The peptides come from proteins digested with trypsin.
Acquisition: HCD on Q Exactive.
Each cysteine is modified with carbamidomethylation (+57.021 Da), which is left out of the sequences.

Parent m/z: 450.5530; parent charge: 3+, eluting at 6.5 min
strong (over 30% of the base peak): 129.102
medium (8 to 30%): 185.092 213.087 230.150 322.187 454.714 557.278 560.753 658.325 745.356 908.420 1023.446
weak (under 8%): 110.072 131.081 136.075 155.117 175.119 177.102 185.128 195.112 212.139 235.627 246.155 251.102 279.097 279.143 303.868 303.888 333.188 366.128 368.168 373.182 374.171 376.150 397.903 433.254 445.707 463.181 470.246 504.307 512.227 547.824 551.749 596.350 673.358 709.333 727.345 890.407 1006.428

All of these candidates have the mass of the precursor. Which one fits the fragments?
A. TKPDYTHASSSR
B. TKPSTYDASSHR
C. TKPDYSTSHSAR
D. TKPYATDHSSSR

TKPDYSTSHSAR, choice C.

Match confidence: 98%
Identified fragments:
110.07: imm. H
136.08: imm. Y
175.12: y1+
185.09: int PD-CO
212.14: b2-H2O+
213.09: int PD
230.15: b2+
235.63: y4++
246.16: y2+
251.10: int YS
279.10: int DY
279.14: y5++
333.19: y3+
366.13: int DYS
373.18: y7++
374.17: y10+++
376.15: int PDY
445.71: y8-H2O++
454.71: y8++
463.18: int PDYS
470.25: y4+
512.23: y9++
551.75: y10-H2O++
557.28: y5+
560.75: y10++
658.33: y6+
727.35: y7-H2O+
745.36: y7+
890.41: y8-H2O+
908.42: y8+
1006.43: y9-NH3+
1023.45: y9+